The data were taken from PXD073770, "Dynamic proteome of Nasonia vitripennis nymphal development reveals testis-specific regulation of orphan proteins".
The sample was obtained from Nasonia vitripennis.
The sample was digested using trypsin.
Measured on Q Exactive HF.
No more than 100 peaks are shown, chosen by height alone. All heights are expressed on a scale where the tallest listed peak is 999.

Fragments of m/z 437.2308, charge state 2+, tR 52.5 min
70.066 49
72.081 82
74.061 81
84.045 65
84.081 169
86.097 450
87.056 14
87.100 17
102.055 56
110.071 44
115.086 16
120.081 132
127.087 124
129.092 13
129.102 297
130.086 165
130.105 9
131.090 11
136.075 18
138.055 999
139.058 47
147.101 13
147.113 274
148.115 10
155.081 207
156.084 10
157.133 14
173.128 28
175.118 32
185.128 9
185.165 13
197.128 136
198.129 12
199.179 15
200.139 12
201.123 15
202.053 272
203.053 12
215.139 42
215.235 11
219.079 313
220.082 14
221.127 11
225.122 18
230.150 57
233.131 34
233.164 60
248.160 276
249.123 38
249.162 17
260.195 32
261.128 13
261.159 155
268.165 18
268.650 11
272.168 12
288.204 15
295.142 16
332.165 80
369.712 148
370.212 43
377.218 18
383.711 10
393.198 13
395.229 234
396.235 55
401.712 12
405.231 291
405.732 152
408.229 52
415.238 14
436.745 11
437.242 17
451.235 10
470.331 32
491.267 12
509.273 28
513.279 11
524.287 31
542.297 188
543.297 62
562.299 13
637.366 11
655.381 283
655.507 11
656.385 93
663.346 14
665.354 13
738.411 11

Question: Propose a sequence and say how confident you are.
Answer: AM[Oxidation]LFFTK, 99%

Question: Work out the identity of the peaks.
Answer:
ion	m/z
imm(L/I)	86.10
b2	219.08
y1-H2O	129.10
prec-CH4SO^2	405.23
y5	655.38
y2	248.16
y1	147.11
y3	395.23
b2-CH4SO	155.08
y4	542.30
imm(K-NH3)	84.08
y1-NH3	130.09
prec-CH4SO^2 isotope	405.73
y6-CH4SO^2	369.71
imm(F)	120.08
y5 isotope	656.39
imm(T)	74.06
b3	332.17
y4 isotope	543.30
y2-H2O	230.15
y3 isotope	396.24
int(LFF)	408.23
y6-CH4SO^2 isotope	370.21
y4-H2O	524.29
int(LFFT)	509.27
b3-CH4SO	268.17
y3-H2O	377.22
imm(L/I) isotope	87.10
y2 isotope	249.16
b6-CH4SO	663.35
b2 isotope	220.08
b5-CH4SO	562.30
y6-NH3^2	393.20
y6^2	401.71
y5-H2O	637.37
y1-NH3 isotope	131.09
y1 isotope	148.12
b2-CH4SO isotope	156.08
y1-H2O isotope	130.11

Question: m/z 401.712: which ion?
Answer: m/z 401.712 is y6^2: the last 6 residues (MLFFTK), charge 2+.

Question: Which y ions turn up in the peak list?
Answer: y1, y2, y3, y4, y5 and y6.

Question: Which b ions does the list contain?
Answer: b2 and b3.

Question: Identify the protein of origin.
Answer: Odorant receptor (A0A7M6UWM6), residues 52 to 58 (other genes whose proteins hold it: 1).